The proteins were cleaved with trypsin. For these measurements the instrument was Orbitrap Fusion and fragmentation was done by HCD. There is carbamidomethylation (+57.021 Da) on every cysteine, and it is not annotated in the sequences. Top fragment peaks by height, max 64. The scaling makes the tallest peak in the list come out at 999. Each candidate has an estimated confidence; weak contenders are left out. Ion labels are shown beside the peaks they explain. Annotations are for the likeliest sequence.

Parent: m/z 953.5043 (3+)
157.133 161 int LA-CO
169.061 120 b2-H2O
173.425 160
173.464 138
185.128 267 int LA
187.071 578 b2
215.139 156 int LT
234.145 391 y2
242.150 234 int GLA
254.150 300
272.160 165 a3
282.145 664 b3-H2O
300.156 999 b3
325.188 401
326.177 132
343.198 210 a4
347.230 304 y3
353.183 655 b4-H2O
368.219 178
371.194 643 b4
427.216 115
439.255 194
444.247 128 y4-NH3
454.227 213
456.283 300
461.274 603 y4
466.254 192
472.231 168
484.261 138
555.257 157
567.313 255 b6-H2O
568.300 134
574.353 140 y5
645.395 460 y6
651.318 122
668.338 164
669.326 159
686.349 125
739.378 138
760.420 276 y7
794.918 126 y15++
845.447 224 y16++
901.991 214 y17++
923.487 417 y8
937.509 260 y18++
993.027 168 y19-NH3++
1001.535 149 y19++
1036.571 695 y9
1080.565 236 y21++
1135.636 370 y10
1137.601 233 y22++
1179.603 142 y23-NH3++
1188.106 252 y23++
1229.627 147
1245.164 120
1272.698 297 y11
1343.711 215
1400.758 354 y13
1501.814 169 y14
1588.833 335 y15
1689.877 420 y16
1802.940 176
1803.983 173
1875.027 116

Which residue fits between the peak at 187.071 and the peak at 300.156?
Spacing 113.085 -> leucine or isoleucine (L/I), residue mass 113.084.

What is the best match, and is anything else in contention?
EGLALTNGTQALTSTGAHVLYDAINLSK [almost certain, 99%]

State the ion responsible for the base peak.
The m/z 300.156 peak is b3, meaning the first 3 residues (EGL), charge 1+.

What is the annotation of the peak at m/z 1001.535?
You are looking at y19++ at m/z 1001.535, which corresponds to the last 19 residues (QALTSTGAHVLYDAINLSK), charge 2+.

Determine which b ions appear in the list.
b2, b3 and b4.

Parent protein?
Histidine ammonia-lyase 1 (hutH1, Q8RFC2), residues 195 to 222.